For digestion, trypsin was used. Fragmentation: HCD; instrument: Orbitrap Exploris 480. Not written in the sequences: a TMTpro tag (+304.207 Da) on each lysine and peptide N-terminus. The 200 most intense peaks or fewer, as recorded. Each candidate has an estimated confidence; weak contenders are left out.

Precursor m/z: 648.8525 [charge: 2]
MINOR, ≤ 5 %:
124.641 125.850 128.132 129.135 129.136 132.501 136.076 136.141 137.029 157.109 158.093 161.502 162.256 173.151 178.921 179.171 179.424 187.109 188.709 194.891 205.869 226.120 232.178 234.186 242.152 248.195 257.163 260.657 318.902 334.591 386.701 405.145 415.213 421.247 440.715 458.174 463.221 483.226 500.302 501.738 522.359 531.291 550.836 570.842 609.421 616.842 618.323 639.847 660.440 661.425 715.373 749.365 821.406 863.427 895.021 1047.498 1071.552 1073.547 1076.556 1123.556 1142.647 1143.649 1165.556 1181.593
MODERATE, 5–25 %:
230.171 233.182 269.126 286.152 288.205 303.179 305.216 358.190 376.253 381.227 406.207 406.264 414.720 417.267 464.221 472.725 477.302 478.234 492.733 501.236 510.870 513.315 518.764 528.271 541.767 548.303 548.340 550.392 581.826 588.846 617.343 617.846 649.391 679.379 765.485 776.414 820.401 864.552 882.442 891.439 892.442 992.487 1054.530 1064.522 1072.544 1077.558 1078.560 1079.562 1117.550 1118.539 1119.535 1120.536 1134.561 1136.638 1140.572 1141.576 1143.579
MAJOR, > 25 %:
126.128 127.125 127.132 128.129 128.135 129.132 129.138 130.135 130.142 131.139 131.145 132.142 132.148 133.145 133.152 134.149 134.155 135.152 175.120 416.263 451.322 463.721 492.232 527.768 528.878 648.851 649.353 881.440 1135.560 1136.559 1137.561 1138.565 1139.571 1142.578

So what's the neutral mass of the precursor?
(m/z − 1.00728) × 2 = 1295.690 Da.

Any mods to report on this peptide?
Nope.

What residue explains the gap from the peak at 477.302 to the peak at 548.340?
The separation is 71.038, consistent with alanine (A) at residue mass 71.037.

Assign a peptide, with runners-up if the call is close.
TAAMSDLQR (99%)

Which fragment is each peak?
133.152 [reporter ion], 131.139 [reporter ion], 132.148 [reporter ion], 132.142 [reporter ion], 131.145 [reporter ion], 135.152 [reporter ion], 134.149 [reporter ion], 133.145 [reporter ion], 134.155 [reporter ion], 416.263 [y3], 648.851 [prec²⁺], 130.142 [reporter ion], 127.132 [reporter ion], 128.135 [reporter ion], 649.353 [prec²⁺ isotope], 128.129 [reporter ion], 130.135 [reporter ion], 129.132 [reporter ion], 175.120 [y1], 129.138 [reporter ion], 127.125 [reporter ion], 126.128 [reporter ion], 881.440 [b6], 548.340 [b3], 305.216 [whole tag], 891.439 [y8], 286.152 [y2-NH3], 477.302 [b2], 679.379 [b4], 406.264 [b1], 820.401 [y7], 417.267 [y3 isotope], 882.442 [b6 isotope], 303.179 [y2], 892.442 [y8 isotope], 158.093 [y1-NH3], 618.323 [y5], 128.132 [reporter ion], 157.109 [y1-H2O], 531.291 [y4], 749.365 [y6], 129.136 [reporter ion], 863.427 [b6-H2O], 639.847 [prec-H2O²⁺], 129.135 [reporter ion], 821.406 [y7 isotope], 405.145 [int(AMSD)]

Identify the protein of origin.
Fibroblast growth factor receptor substrate 3 (Frs3, Q91WJ0), residues 463 to 471.

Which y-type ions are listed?
y1, y2, y3, y4, y5, y6, y7 and y8.

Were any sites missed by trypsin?
It has none.